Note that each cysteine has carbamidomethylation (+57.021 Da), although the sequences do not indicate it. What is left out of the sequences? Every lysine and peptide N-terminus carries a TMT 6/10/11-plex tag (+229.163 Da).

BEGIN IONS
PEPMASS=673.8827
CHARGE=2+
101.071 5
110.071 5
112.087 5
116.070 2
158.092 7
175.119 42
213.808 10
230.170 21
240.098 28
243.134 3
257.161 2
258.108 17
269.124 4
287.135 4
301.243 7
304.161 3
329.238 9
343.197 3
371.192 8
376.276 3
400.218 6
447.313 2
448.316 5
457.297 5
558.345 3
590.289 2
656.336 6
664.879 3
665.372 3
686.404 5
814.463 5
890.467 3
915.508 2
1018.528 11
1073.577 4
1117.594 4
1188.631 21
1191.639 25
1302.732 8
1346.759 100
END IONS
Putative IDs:
1. VQTQQTGTVR - high
PTMs: only the fixed ones; Elemental formula: C53[13C]4H100N17[15N]O19; Error: -0.6 ppm; Share of listed intensity explained: 61%; Bonds covered: 8 of 9; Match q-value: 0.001; Source protein: Protein fem-1 homolog B (FEM1B, Q9UK73); Taxon: Homo sapiens; Neutral mass: 1345.751 Da
Annotation:
101.071 → imm(Q)
112.087 → imm(R-NH3)
158.092 → y_1-NH3
175.119 → y_1
230.170 → intact tag
257.161 → y_2-NH3
269.124 → internal QTG-H2O
287.135 → internal QTG
301.243 → a_1
329.238 → b_1
457.297 → b_2
558.345 → b_3
664.879 → p-H2O++
665.372 → p-NH3++
686.404 → b_4
814.463 → b_5
890.467 → y_8
915.508 → b_6
1018.528 → y_9
1073.577 → b_8
1346.759 → p

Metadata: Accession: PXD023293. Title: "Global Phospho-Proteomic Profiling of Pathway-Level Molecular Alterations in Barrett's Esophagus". The sample originates from Homo sapiens. Proteolysis: trypsin. Mass spectrometer: Q Exactive HF-X. Processing: isotope clusters collapsed and converted to charge 1; other peaks left as measured.